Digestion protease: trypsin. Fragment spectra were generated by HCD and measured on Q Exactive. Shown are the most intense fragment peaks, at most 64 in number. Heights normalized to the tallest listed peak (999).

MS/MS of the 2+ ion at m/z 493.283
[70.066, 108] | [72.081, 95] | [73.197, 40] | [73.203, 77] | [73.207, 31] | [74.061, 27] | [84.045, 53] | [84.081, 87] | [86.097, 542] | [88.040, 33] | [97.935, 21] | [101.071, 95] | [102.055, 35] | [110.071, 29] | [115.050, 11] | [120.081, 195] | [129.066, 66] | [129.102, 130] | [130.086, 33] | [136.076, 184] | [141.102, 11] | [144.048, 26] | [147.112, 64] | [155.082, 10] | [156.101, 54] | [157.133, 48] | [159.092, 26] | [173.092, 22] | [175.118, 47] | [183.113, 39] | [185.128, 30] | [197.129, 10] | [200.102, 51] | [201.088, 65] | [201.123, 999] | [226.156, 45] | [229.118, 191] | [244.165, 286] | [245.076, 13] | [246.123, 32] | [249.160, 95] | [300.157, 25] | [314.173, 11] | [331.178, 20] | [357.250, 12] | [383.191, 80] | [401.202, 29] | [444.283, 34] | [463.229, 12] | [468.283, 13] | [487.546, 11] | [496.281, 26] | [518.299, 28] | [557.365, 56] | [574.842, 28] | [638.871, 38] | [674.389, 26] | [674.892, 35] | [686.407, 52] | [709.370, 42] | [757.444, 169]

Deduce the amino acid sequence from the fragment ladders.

A precursor at m/z 493.283 with charge 2+ means a neutral mass of 984.551 Da.

Reading the y ions from the C-terminus, with water plus a proton (19.018) as the start:
y1 147.112: +128.094 = K
y2 244.165: +97.053 = P
y3 357.250: +113.085 = L/I
y4 444.283: +87.033 = S
y5 557.365: +113.082 = L/I
y6 686.407: +129.042 = E
y7 757.444: +71.037 = A
Last y -> MH+ (whole peptide): 228.11 = a gap (could be D + L/I, or E + V, in either order)

b series, reading in from the N-terminus, initial value a proton (1.007):
b2 229.118: +228.111 = a gap (could be D + L/I, or E + V, or M + P, in either order)
b3 300.157: +71.039 = A

Putting the steps together: [228.111]AELSLPK. This is not a full sequence. I and L are not distinguished.

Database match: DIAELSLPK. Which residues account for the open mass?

- DI: calculated 228.111, observed 228.111
Whole peptide: calculated 984.549 Da, measured 984.551.

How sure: high, 99%
Fragment matches: y1 +K = 147.11, y2 +P = 244.17, y3 +L = 357.25, y4 +S = 444.28, y5 +L = 557.37, y6 +E = 686.41, y7 +A = 757.44, b2 +DI = 229.12, b3 +A = 300.16, y1-H2O = 129.10, y1-NH3 = 130.09, y2-H2O = 226.16, a1 = 88.04, a2 = 201.12, int(IA-CO) = 157.13, int(AE-CO) = 173.09, int(IA) = 185.13, int(AE) = 201.09, int(IAE) = 314.17, int(AELS) = 401.20, imm. P = 70.07, imm. E-H2O = 84.05, imm. K-NH3 = 84.08, imm. L/I = 86.10, imm. E = 102.06